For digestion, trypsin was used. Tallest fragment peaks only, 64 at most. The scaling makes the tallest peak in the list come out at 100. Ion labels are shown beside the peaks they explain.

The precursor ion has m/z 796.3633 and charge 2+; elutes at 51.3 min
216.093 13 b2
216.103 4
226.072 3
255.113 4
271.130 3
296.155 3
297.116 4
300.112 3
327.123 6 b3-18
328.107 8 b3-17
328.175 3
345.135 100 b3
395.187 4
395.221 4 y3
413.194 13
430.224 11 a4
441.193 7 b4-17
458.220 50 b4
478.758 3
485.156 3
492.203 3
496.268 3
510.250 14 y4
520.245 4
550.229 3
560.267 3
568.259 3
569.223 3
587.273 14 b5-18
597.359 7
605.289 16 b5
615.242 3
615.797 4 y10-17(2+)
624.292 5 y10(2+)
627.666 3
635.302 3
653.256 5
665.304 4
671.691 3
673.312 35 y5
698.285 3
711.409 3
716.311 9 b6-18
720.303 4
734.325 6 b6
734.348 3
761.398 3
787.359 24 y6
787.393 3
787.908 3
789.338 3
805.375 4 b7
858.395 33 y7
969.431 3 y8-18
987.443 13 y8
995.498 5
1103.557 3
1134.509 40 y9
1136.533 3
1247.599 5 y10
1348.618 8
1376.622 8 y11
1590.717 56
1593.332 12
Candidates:
- TNEIFEANYDFTK (confidence 99%)
Molecular formula: C72H102N16O25
Calculated monoisotopic mass: 1590.7202 Da
Explained intensity: 67%